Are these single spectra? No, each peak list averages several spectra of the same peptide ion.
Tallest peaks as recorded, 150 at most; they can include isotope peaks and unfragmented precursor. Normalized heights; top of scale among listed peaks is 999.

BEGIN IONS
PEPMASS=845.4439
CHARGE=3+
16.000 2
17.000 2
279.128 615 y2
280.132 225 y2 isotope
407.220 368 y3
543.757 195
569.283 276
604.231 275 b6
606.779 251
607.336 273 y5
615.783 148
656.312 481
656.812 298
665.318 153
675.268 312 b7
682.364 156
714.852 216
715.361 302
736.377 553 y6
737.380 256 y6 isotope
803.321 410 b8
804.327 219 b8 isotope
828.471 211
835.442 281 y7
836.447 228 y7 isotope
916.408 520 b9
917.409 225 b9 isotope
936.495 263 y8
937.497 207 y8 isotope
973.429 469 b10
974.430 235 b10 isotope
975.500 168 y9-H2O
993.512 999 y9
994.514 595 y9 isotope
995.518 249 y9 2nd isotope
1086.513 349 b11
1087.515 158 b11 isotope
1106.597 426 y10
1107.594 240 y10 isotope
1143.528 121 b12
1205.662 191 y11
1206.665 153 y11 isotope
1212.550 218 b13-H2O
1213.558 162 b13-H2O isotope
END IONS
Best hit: AMADSQAQLGIGSVVLGTVESLKPY 99%
Mods: none; Molecular formula: C111H184N28O37S; Share of listed intensity explained: 79%; Backbone bonds with an ion: 16 of 24; Stretches of unproven order: A1-Q6, S13-V14, S21-L22, P24-Y25

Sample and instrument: Sample species: Zea mays. For these spectra the fragmentation method was CID.